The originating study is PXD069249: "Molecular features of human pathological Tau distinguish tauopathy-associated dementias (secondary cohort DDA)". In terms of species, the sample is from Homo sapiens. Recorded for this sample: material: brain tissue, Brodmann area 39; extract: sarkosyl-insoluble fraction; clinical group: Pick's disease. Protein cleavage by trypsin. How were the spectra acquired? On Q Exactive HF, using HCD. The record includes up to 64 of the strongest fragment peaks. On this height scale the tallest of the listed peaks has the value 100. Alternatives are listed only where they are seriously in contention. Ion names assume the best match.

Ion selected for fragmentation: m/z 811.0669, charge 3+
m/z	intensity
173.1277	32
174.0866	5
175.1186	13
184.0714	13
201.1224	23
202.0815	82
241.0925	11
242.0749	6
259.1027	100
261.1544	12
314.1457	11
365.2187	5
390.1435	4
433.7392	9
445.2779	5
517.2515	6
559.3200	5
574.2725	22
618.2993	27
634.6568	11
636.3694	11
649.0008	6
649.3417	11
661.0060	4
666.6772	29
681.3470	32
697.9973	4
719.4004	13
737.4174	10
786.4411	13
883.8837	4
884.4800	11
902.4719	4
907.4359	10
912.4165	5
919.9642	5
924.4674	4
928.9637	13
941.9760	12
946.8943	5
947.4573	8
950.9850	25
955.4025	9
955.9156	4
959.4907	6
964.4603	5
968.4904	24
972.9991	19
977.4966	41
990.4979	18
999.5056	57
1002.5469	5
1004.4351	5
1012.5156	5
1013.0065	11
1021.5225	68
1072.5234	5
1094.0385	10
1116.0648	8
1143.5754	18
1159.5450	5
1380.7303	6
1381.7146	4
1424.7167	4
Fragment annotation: none
Leading candidate: no reliable match